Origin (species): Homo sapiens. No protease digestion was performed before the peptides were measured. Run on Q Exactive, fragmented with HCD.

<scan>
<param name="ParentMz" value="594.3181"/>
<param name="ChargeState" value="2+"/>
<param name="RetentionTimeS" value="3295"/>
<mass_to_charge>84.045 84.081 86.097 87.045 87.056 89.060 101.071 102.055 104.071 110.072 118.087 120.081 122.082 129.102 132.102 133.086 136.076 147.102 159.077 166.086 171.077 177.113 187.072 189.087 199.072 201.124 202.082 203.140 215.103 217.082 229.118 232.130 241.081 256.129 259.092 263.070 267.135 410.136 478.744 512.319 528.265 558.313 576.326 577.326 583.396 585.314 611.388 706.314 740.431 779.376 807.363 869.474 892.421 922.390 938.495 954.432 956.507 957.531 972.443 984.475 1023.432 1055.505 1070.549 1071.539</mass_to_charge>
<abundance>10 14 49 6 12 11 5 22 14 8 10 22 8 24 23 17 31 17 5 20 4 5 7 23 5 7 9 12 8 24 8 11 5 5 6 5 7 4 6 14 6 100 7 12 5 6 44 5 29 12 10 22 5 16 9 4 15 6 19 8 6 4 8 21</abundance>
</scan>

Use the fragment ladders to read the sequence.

Neutral precursor mass: 1186.622 Da, from m/z 594.3181 at charge 2+.

b ladder (N-terminus first), start = proton (1.007):
b ion 512.319: +511.312 = a gap, left open
b ion 611.388: +99.069 = V
b ion 740.431: +129.043 = E
b ion 869.474: +129.043 = E
b ion 956.507: +87.033 = S
b ion 1070.549: +114.042 = N
Delta (MH+ - H2O - last b): 99.07 = V

So far the sequence reads <511.312>VEESNV, with masses in place of the unread parts.

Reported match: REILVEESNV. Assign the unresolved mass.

511.312 Da is REIL, whose residues add up to 511.312.
Calculated mass 1186.619 Da; observed 1186.622 Da.

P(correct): 99%
Peak labels:
118.087  y1
232.130  y2
512.319  b4
611.388  b5
740.431  b6
869.474  b7
956.507  b8
1070.549  b9
215.103  y2-NH3
938.495  b8-H2O
583.396  a5
585.314  prec-H2O++
84.045  immonium E-H2O
86.097  immonium L/I
87.056  immonium N
102.055  immonium E